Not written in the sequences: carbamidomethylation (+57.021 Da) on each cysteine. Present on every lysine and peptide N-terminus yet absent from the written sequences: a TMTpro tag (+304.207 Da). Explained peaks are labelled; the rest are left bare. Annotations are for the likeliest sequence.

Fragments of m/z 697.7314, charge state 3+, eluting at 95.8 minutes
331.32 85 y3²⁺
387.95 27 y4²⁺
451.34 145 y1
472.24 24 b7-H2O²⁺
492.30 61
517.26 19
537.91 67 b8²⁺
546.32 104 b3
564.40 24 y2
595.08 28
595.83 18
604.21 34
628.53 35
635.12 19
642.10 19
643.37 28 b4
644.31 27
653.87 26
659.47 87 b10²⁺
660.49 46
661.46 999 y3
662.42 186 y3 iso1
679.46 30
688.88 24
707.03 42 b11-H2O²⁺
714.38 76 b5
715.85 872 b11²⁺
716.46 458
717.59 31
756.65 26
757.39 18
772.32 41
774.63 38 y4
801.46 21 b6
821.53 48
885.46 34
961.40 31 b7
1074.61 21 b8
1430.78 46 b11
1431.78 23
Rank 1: GPSPASCIDQLPIK 99%
Mods: only the fixed ones
Elemental formula: C80[13C]14H157N19[15N]4O27S
Calculated monoisotopic mass: 2090.1691 Da
Precursor mass error: +1.6 ppm
Explained intensity: 73%
Backbone bonds with an ion: 10 of 13
Taxon: Rattus norvegicus

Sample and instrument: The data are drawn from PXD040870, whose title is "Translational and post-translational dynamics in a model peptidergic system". Sample species: Rattus norvegicus. Sample details: strain: Sprague Dawley; material: supraoptic nucleus (neuronal cell bodies); group: treatments mixed within TMT plex: control and 48 h water deprivation; fraction: 13. The enzyme used for digestion was trypsin. Tandem mass spectra were obtained on Orbitrap Fusion Lumos by means of CID fragmentation. Fragment m/z values are accurate only to about 0.5.